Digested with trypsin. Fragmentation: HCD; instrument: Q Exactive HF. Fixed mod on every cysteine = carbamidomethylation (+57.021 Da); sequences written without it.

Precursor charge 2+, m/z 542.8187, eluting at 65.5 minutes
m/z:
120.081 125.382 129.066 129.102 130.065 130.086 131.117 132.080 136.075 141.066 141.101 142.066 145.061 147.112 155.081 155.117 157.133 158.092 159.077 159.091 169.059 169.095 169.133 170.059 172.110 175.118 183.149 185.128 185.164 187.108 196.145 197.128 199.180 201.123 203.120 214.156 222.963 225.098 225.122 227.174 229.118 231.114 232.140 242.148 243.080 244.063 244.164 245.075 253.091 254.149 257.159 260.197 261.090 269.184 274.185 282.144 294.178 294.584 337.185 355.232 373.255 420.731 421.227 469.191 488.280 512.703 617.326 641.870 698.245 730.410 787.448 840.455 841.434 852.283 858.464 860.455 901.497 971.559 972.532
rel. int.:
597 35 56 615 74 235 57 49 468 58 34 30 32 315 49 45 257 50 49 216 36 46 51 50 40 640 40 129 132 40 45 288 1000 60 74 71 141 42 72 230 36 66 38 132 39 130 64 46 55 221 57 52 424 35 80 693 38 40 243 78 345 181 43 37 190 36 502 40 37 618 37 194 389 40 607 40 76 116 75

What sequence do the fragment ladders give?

The uncharged mass of the precursor at m/z 542.8187 (2+) is 1083.623 Da.

For the y series, read from the C-terminus and start from water plus a proton (19.018):
y1 175.118: +156.100 = R
y2 274.185: +99.067 = V
y3 373.255: +99.070 = V
y4 488.280: +115.025 = D
y5 617.326: +129.046 = E
y6 730.410: +113.084 = L/I
y7 858.464: +128.054 = Q
y8 971.559: +113.095 = L/I
End of the y ladder to MH+: 113.07 = L/I

b ions read from the N-terminal end; the starting point is a proton (1.007):
b2 227.174: +226.167 = a gap consistent with L/I + L/I
b3 355.232: +128.058 = Q

LLQLEDVVR matches; calculated mass 1083.629 Da. The ladders do not distinguish L from I.

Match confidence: 99%
Explained peaks: {"158.092": "y1-NH3", "175.118": "y1", "199.180": "a2", "214.156": "internal-LQ-CO", "227.174": "b2", "242.148": "internal-LQ", "245.075": "internal-ED", "257.159": "y2-NH3", "274.185": "y2", "355.232": "b3", "373.255": "y3", "420.731": "y7-H2O²⁺", "421.227": "y7-NH3²⁺", "488.280": "y4", "617.326": "y5", "730.410": "y6", "840.455": "y7-H2O", "841.434": "y7-NH3", "858.464": "y7", "971.559": "y8"}